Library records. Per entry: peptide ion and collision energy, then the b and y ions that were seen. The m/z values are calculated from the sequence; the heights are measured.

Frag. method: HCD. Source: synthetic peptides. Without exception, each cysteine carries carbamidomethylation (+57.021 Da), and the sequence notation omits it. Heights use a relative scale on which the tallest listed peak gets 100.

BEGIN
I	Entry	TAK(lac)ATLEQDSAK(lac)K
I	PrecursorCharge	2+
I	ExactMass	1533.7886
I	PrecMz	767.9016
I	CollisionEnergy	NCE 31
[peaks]
> 147.113, 61 y1
> 173.092, 16 b2
> 347.229, 27 y2
> 373.208, 100 b3
> 418.266, 9 y3
> 439.217, 1 y7++
> 444.245, 40 b4
> 505.298, 15 y4
> 545.293, 2 b5
> 559.272, 1 b10++
> 658.377, 2 b6
> 681.859, 6 y11++
> 748.384, 14 y6
> 787.420, 2 b7
> 877.426, 19 y7
> 990.510, 20 y8
> 1091.558, 62 y9
> 1117.537, 1 b10
> 1162.595, 42 y10
> 1188.574, 5 b11
> 1362.711, 4 y11
> 1388.690, 2 b12
END

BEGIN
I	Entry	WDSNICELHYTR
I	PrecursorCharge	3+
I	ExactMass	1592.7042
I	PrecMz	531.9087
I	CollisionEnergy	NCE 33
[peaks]
> 175.119, 30 y1
> 276.167, 20 y2
> 288.648, 18 y4++
> 302.114, 8 b2
> 345.190, 7 y5++
> 389.146, 3 b3
> 409.711, 3 y6++
> 439.230, 56 y3
> 489.727, 31 y7++
> 546.269, 15 y8++
> 576.289, 79 y4
> 603.290, 9 y9++
> 616.273, 2 b5
> 646.806, 13 y10++
> 689.373, 41 y5
> 704.320, 14 y11++
> 818.416, 43 y6
> 978.446, 100 y7
> 1091.530, 21 y8
> 1205.573, 3 y9
END

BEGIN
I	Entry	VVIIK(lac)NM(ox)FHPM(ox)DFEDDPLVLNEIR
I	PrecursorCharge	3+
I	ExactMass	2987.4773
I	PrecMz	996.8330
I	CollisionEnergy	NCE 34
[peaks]
> 175.119, 60 y1
> 199.144, 100 b2
> 288.203, 14 y2
> 312.228, 29 b3
> 531.289, 13 y4
> 644.373, 26 y5
> 743.441, 21 y6
> 856.525, 6 y7
> 953.578, 82 y8
> 1068.605, 38 y9
> 1183.632, 8 y10
> 1282.593, 33 y20++
> 1818.858, 9 y15
END

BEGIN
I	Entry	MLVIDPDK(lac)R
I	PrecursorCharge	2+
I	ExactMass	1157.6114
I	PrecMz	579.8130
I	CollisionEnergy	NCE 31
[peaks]
> 175.119, 47 y1
> 245.132, 100 b2
> 294.161, 18 y4++
> 344.200, 39 b3
> 351.674, 6 y5++
> 375.235, 50 y2
> 408.217, 1 y6++
> 457.751, 1 y7++
> 490.262, 3 y3
> 572.311, 2 b5
> 587.315, 92 y4
> 702.342, 42 y5
> 815.426, 44 y6
> 914.494, 41 y7
> 1027.578, 4 y8
END

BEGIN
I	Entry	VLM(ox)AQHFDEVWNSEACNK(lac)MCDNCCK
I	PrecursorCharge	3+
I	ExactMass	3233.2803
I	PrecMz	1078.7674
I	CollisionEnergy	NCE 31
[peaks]
> 147.113, 10 y1
> 213.160, 37 b2
> 360.195, 11 b3
> 431.232, 4 b4
> 559.291, 5 b5
> 581.217, 28 y4
> 743.843, 4 b12++
> 843.418, 7 b7
> 958.445, 10 b8
> 1087.488, 43 b9
> 1186.556, 100 b10
> 1187.431, 4 y8
> 1372.635, 18 b11
> 1486.678, 6 b12
> 1702.753, 11 b14
END